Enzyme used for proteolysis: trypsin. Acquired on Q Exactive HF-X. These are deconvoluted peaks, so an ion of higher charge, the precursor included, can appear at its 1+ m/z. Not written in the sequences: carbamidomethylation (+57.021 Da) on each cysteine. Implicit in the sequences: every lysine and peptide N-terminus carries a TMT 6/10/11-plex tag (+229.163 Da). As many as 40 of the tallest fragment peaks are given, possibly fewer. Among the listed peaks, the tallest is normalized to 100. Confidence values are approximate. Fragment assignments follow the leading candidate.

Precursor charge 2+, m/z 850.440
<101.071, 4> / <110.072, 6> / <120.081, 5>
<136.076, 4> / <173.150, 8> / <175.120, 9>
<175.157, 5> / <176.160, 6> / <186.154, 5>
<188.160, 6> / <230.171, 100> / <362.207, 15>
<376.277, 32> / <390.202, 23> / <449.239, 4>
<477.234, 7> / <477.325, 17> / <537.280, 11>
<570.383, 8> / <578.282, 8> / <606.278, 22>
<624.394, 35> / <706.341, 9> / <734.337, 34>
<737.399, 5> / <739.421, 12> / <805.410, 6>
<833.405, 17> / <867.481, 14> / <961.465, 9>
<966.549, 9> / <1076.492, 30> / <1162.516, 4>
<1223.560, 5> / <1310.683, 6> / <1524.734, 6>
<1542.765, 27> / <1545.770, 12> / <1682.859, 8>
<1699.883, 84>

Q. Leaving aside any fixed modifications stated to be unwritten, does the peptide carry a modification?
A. None.

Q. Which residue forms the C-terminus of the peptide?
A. Lysine, i.e. K.

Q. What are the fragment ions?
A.
y1: 376.28
y2: 477.33
y3: 624.39
y4: 739.42
y5: 867.48
y6: 966.55
y9: 1310.68
b1: 390.20
b2: 477.23
b3: 606.28
b4: 734.34
b5: 833.41
b6: 961.47
b7: 1076.49
b8: 1223.56
a1: 362.21
a2: 449.24
a3: 578.28
a4: 706.34
a5: 805.41
precursor: 1699.88
imm Q: 101.07
imm F: 120.08
intact tag: 230.17

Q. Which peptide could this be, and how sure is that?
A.
1) CSEQVQDFTK [high, 99%]

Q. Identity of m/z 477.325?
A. The identity of the m/z 477.325 peak is y2: the last 2 residues (TK), charge 1+.

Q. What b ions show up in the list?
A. b1, b2, b3, b4, b5, b6, b7 and b8.

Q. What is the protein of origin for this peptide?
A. COX assembly mitochondrial protein homolog (CMC1, Q7Z7K0), residues 31 to 40.

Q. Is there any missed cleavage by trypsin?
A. No, none.